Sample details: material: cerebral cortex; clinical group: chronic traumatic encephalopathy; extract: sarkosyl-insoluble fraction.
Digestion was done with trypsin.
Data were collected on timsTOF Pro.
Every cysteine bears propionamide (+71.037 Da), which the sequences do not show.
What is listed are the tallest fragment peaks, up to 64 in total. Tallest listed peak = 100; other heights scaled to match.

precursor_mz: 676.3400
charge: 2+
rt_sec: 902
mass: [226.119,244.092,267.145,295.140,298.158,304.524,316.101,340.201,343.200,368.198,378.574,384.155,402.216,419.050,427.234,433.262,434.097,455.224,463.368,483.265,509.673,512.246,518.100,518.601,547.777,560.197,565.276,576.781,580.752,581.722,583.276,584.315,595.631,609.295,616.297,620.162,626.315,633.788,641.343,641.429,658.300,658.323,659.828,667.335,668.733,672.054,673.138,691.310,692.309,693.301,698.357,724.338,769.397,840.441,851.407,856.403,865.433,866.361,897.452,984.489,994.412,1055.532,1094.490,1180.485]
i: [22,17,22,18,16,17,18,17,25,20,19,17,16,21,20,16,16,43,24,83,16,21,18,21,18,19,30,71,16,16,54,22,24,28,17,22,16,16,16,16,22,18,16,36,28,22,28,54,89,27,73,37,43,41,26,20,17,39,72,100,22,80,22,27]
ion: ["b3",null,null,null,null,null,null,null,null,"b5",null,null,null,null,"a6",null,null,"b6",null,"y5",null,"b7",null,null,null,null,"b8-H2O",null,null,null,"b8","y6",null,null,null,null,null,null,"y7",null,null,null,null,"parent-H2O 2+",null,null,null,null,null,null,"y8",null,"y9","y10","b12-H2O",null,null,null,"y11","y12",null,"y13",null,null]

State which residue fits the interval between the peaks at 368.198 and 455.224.
The step is 87.026; serine (S) has residue mass 87.032 and matches it.

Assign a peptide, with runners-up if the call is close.
GPAAASGAAGGTPPGGR
Certainty: 0.99

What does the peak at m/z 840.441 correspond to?
Peak at m/z 840.441, assigned y10: the last 10 residues (AAGGTPPGGR), charge 1+.

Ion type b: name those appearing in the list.
b3, b5, b6, b7 and b8.

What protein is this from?
Multiple C2 and transmembrane domain-containing protein 1 (MCTP1, Q6DN14), residues 135 to 151.